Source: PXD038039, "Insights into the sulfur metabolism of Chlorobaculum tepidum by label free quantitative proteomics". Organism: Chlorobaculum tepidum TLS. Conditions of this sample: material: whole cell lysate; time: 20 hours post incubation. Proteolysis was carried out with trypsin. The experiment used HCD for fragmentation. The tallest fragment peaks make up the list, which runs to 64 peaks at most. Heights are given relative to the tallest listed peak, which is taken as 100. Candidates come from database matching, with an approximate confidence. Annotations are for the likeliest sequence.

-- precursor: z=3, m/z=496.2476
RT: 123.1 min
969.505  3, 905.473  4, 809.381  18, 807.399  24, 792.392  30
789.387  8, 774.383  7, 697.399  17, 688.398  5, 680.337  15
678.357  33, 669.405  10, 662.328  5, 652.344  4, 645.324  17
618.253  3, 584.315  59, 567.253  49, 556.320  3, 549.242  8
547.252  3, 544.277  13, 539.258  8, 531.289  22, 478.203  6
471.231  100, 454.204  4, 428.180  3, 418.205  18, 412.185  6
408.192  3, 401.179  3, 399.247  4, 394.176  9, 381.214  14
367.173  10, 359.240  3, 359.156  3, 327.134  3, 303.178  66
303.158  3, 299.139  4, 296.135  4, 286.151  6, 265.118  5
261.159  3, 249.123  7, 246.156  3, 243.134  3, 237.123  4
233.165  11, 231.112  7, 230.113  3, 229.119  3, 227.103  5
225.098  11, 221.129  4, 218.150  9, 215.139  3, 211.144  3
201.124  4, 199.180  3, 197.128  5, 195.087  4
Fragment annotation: y2+ 303.178; y3+ 418.205; y4+ 531.289; y5+ 678.357; y6+ 807.399; b2+ 225.098; b3+ 296.135; b4+ 367.173; b6+ 567.253; b7+ 680.337; b8+ 809.381; y2-NH3+ 286.151; y3-NH3+ 401.179; y6-H2O+ 789.387; b5-H2O+ 478.203; b6-H2O+ 549.242; b7-H2O+ 662.328; a6+ 539.258; a7+ 652.344; int LD-CO 201.124; int LE-CO 215.139; int LD 229.119; int SAA 230.113; int FL-CO 233.165; int LE 243.134; int FL 261.159; int SAAE 359.156
Peptide call: HSAAEALEFLDQR
How sure: 0.99
Molecular formula: C64H99N19O22 | Theoretical neutral mass: 1485.7212 Da | Intensity explained: 48% | From protein: Dihydrofolate synthase/folylpolyglutamate synthase (folC, Q8KFQ9) | Position in protein: 345-357 | Measured neutral mass: 1485.721 Da | Order not fixed by the main ion series: H1-S2, E5-A6, Q12-R13